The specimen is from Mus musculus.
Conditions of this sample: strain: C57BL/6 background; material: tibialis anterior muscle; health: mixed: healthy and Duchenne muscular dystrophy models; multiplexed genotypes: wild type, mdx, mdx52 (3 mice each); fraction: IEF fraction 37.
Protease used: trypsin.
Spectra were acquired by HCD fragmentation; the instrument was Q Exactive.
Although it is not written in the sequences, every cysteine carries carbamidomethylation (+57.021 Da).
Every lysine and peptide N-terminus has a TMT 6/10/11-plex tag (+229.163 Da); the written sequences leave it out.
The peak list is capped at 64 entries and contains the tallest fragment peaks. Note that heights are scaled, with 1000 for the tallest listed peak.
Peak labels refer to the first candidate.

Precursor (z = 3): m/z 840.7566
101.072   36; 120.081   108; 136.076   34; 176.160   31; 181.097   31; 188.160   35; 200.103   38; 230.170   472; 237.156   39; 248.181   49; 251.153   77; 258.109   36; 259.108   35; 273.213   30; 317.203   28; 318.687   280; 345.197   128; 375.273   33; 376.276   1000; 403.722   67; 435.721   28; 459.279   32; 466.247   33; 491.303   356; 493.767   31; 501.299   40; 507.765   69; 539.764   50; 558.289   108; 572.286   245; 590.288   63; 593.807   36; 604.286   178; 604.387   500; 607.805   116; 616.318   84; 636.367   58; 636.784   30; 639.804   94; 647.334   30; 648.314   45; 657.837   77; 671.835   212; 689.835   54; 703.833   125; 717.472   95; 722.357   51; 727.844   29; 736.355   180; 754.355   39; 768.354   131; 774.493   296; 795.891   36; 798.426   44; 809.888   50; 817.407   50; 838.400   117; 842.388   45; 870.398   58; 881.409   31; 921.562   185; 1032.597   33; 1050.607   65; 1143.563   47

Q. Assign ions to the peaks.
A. y1 +K 376.28, y2 +D 491.30, y3 +L 604.39, y4 +I 717.47, y5 +G 774.49, y6 +F 921.56, y7 +E 1050.61, b1 +D 345.20, b2 +R 501.30, b2++ 251.15, y7-H2O 1032.60, b3-NH3 647.33, b5-NH3 881.41, a1 317.20, a3 636.37, int(AQ) 200.10, int(QE) 258.11, immonium Q 101.07, immonium F 120.08, immonium Y 136.08, whole tag 230.17

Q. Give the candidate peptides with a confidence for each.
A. DRYM(ox)SPM(ox)EAQEFGILDK [99%]

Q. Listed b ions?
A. b1 and b2.